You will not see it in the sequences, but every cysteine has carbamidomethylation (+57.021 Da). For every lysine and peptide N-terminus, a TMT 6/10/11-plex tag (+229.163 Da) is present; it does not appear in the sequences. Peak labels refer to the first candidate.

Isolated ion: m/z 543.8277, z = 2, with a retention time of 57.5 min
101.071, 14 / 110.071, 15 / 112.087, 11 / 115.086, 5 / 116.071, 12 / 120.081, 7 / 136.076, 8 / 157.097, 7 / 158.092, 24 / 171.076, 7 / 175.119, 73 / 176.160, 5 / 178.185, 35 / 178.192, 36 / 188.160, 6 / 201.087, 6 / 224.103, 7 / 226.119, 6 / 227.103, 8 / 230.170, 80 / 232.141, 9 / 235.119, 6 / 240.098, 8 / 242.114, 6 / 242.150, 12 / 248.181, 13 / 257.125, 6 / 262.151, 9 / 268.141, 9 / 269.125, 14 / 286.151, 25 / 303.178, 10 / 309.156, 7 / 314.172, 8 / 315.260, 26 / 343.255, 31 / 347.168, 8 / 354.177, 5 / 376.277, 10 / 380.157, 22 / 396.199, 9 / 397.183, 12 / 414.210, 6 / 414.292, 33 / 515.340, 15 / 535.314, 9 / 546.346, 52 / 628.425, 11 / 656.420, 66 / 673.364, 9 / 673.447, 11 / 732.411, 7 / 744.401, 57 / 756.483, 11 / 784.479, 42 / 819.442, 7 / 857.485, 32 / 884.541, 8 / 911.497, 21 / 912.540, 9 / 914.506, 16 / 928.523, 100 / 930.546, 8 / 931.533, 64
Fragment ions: 175.12 -> y1, 303.18 -> y2, 673.36 -> y5, 744.40 -> y6, 343.26 -> b1, 414.29 -> b2, 656.42 -> b4, 784.48 -> b5, 912.54 -> b6, 158.09 -> y1-17, 286.15 -> y2-17, 414.21 -> y3-17, 315.26 -> a1, 515.34 -> a3, 628.43 -> a4, 756.48 -> a5, 884.54 -> a6, 535.31 -> parent-17^2, 314.17 -> AEL internal, 101.07 -> imm. Q, 112.09 -> imm. R-17, 230.17 -> cleaved tag
Proposed peptide: IAELQQR
Confidence: 0.60
Other possibilities: LAELQQR, probability 0.30
Neutral mass: 1085.641 Da

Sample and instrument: Sampled organism(s): Homo sapiens. The protease here was trypsin. Fragmentation: HCD; instrument: Q Exactive.